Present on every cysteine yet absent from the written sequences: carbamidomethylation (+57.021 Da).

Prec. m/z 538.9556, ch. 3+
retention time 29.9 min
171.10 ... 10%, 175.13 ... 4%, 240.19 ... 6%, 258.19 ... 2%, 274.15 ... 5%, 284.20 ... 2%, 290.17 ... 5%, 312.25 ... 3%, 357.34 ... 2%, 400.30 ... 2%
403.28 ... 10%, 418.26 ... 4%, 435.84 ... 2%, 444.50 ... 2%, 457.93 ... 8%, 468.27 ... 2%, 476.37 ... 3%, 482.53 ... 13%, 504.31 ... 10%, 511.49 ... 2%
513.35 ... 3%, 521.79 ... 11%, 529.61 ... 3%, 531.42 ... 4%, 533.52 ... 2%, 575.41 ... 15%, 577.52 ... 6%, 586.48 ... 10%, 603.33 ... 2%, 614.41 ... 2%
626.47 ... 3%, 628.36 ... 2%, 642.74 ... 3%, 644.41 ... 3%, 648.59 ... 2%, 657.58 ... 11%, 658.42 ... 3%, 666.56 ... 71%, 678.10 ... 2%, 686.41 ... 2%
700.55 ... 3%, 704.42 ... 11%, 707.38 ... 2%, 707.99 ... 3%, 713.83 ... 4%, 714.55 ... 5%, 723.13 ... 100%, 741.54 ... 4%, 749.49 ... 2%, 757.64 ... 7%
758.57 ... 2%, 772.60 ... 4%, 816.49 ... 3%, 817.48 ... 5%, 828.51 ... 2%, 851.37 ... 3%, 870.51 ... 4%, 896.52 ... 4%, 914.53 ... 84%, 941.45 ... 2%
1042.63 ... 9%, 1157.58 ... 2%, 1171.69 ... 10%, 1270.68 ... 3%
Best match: AVLCEKPLEATLDR (confidence 0.99)
Modifications: only the fixed ones; Elemental formula: C69H119N19O23S; Monoisotopic mass: 1613.8447 Da; Precursor mass error: +0.2 ppm; Share of listed intensity explained: 77%; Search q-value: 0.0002; Order taken from the database: none
Peak identities: 171.10 = b2; 175.13 = y1; 284.20 = b3; 290.17 = y2; 403.28 = y3; 457.93 = y8 2+; 482.53 = y12 3+; 504.31 = y4; 521.79 = y9 2+; 575.41 = y5; 586.48 = y10 2+; 657.58 = y11-H2O 2+; 666.56 = y11 2+; 686.41 = y6-H2O; 704.42 = y6; 723.13 = y12 2+; 772.60 = y13 2+; 817.48 = y7; 896.52 = y8-H2O; 914.53 = y8; 1042.63 = y9; 1171.69 = y10

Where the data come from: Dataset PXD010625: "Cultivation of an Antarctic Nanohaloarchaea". Sample details: run type: fraction series; organism: Candidatus Nanohaloarchaeum antarcticus with Halorubrum lacusprofundi (enrichment co-culture); material: cells (whole cell protein extract); extract: SDS-PAGE gel slice, in-gel trypsin digest; fraction: gel slice below 52 kDa. Digestion: trypsin. Spectrometer: Orbitrap Fusion Lumos. Fragment tolerance: 0.5 m/z.